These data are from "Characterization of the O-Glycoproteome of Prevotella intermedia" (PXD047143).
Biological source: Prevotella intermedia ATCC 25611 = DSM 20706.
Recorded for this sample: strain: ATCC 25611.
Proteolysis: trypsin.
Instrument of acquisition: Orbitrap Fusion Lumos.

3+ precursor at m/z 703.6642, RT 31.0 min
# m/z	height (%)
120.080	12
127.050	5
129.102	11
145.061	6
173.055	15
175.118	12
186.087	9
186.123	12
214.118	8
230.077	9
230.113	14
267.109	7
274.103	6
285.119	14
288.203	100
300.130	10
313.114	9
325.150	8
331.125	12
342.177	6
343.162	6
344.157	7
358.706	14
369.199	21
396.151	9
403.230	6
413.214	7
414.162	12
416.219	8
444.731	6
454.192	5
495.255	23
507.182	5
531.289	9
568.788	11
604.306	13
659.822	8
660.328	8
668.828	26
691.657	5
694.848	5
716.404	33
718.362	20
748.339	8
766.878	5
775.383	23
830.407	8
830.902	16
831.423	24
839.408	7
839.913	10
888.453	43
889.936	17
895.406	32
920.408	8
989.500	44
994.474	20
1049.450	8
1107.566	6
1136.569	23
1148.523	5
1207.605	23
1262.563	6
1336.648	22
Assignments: 120.080 F immonium, 145.061 a2, 173.055 b2, 175.118 y1, 186.123 internal GK, 214.118 internal NV, 230.077 b3, 230.113 internal TQ, 274.103 internal DGT, 288.203 y2, 313.114 b4-H2O, 325.150 internal NVE-H2O, 331.125 b4, 342.177 internal QNV, 343.162 internal NVE, 344.157 internal TQN, 358.706 y6++, 403.230 y3, 414.162 b5-H2O, 416.219 y7++, 444.731 y8++, 495.255 y9++, 531.289 y4, 568.788 y10++, 604.306 y11++, 659.822 y12-H2O++, 660.328 y12-H2O++ isotope, 668.828 y12++, 716.404 y6, 718.362 y13++, 775.383 y14++, 830.407 y15-H2O++, 830.902 y15-NH3++, 839.408 y15++, 839.913 y15++ isotope, 888.453 y8, 889.936 y16++, 989.500 y9, 1136.569 y10, 1207.605 y11, 1336.648 y12
First choice: GDGTTQNVEAFTGN[+0.9840]GKQDIR
Conf.: 99%
Mods: deamidation on N14
Molecular formula: C86H137N27O35
Monoisotopic mass: 2107.9770 Da
Cleavages seen: 17 of 19
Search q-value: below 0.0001
Order not fixed by the main ion series: G1-D2, G15-K16